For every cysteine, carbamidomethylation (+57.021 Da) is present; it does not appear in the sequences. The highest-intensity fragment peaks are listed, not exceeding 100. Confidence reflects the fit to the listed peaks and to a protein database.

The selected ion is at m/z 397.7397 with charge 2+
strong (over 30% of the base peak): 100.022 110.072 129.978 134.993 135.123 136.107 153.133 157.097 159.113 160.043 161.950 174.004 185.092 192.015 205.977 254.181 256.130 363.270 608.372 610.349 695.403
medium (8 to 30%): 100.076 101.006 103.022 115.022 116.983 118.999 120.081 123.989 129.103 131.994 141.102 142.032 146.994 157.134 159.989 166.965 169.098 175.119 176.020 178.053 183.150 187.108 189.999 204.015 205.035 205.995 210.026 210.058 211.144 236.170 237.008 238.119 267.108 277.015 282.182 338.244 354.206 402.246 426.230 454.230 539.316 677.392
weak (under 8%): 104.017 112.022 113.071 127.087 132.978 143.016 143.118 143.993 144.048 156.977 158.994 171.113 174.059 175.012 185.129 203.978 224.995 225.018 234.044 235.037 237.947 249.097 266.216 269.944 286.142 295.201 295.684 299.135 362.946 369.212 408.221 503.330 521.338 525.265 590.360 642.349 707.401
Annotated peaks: 695.403 y7, 363.270 y3, 153.133 y1, 135.123 y1-H2O, 608.372 y6, 159.113 a2, 136.107 y1-NH3, 256.130 b3-H2O, 169.098 b2-H2O, 187.108 b2, 677.392 y7-H2O, 590.360 y6-H2O, 295.684 y6-H2O++, 642.349 b7, 369.212 internal GTPI, 521.338 y5, 266.216 y2, 503.330 y5-H2O
Hits:
  VSSGTPIK[Label:13C(6)] | 0.99
Modified residues: a heavy SILAC label on K8 | Error: +0.9 ppm | Share of listed intensity explained: 30% | Protein: Gamma-adducin (Add3, Q9QYB5) | Protein positions: 477-484 | Stretches of unproven order: G4-T5

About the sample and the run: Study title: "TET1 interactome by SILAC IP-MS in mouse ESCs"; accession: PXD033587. Organism(s): Mus musculus. Sample details: material: embryonic stem cells; silac mix: Tet1 FLAG IP (light) vs empty vector IP (heavy). Digestion: trypsin. Note that the data were acquired on LTQ Orbitrap Velos with HCD fragmentation.